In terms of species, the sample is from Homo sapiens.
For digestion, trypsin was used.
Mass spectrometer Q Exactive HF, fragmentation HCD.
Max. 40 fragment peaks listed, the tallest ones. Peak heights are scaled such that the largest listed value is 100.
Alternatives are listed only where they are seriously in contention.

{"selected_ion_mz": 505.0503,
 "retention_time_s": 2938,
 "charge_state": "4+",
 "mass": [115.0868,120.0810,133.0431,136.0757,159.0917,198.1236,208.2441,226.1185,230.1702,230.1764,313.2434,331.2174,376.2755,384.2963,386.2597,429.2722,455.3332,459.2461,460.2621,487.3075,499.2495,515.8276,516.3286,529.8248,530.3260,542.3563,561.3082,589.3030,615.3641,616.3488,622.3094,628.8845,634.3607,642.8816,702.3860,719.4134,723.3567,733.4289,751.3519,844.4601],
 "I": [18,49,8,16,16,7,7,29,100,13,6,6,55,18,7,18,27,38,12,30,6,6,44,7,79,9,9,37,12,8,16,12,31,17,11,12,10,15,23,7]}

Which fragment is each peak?
y1 376.2755; y3 634.3607; y4 733.4289; b1 331.2174; b2 460.2621; b3 589.3030; b4 702.3860; b5²⁺ 530.3260; b7²⁺ 642.8816; y2-H2O 487.3075; y3-H2O 616.3488; y5-NH3 844.4601; a3 561.3082; intact tag 230.1702

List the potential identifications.
(tmt)-TEELK(tmt)PQVEEK(tmt) (99%)

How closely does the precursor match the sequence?
The theoretical m/z is 505.0501, which gives an error of +0.5 ppm.

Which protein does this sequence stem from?
Ras GTPase-activating protein-binding protein 2 (G3BP2, Q9UN86), residues 206 to 216.

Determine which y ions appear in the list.
y1, y3 and y4.

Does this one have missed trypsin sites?
Missed sites: 0.